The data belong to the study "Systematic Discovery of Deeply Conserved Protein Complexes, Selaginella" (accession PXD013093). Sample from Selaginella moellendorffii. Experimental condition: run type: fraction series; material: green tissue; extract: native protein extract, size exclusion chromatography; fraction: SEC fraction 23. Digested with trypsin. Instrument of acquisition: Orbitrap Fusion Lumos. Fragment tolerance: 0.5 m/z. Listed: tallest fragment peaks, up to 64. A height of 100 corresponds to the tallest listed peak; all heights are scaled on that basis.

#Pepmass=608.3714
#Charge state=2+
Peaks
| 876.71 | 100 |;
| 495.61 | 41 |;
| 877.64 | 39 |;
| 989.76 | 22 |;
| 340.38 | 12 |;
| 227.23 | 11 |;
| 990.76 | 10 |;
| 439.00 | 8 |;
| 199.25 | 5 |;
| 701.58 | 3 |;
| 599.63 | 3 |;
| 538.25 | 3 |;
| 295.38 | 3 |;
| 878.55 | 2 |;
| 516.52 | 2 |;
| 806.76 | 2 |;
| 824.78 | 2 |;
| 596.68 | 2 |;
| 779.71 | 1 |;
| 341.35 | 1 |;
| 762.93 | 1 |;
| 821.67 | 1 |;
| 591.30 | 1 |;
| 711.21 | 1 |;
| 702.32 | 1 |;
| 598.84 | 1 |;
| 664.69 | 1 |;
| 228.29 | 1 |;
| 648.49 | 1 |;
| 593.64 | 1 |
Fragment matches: {"y8": 876.71, "y8 2+": 439.00, "y9": 989.76, "y9 2+": 495.61, "b2": 227.23, "b3": 340.38, "y5-H2O 2+": 295.38, "a2": 199.25, "precursor-H2O 2+": 599.63, "y8 M+1": 877.64, "y9 M+1": 990.76}
Top candidate: LLLPDGFITVK, probability 0.90
Mods: none
Chemical formula: C59H98N12O15
Monoisotopic mass: 1214.7275 Da
Precursor error: +0.6 ppm
Cleavages seen: 2 of 10
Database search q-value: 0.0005
Order taken from the database: P4-K11